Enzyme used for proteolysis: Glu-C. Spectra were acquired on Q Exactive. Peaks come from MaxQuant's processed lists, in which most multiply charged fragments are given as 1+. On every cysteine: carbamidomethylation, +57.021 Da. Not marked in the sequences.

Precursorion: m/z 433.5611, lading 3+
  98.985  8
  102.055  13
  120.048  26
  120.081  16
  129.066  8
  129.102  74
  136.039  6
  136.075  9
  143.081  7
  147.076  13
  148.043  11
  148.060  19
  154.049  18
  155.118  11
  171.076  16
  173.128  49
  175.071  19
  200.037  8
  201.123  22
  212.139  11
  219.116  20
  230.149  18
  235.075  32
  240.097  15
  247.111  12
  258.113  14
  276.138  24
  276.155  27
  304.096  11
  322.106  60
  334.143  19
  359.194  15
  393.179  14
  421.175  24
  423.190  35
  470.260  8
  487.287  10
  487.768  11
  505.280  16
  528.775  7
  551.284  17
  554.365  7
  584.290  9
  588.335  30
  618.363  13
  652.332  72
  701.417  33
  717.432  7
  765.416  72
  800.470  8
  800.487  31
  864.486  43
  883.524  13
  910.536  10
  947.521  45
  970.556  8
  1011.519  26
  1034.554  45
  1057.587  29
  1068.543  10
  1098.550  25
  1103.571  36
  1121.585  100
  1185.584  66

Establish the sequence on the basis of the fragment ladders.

With m/z 433.5611 and charge 3+, the precursor has a neutral mass of 1297.661 Da.

y ladder (C-terminus first), start = water + proton (19.018):
y1 148.060: +129.042 = E
y2 276.155: +128.095 = K
y3 423.190: +147.035 = M(+15.99)
y4 551.284: +128.094 = K
y5 652.332: +101.048 = T
y6 765.416: +113.084 = L/I
y7 864.486: +99.070 = V
y8 1011.519: +147.033 = M(+15.99)
y9 1098.550: +87.031 = S
y10 1185.584: +87.034 = S
Intact peptide (MH+) less the final y ion: 113.08 = L/I

ISSM(ox)VLTKM(ox)KE is the matched peptide, and its calculated mass is 1297.662 Da. Telling L from I takes more than these masses.

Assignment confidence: secure
Interpreted peaks:
y1 148.060
y2 276.155
y3 423.190
y4 551.284
y5 652.332
y6 765.416
y7 864.486
y8 1011.519
y9 1098.550
y10 1185.584
b2 201.123
y3-CH4SO 359.194
y4-CH4SO 487.287
y5-CH4SO 588.335
y6-CH4SO 701.417
y7-CH4SO 800.487
y8-CH4SO 947.521
y9-CH4SO 1034.554
y10-CH4SO 1121.585
y10-H2O++ 584.290
b5-CH4SO 470.260
a2 173.128
int. SSM(ox)-H2O 304.096
int. SSM(ox) 322.106
int. SM(ox)V 334.143
int. SSM(ox)V 421.175
int. TKM(ox)K 505.280
Imm-E 102.055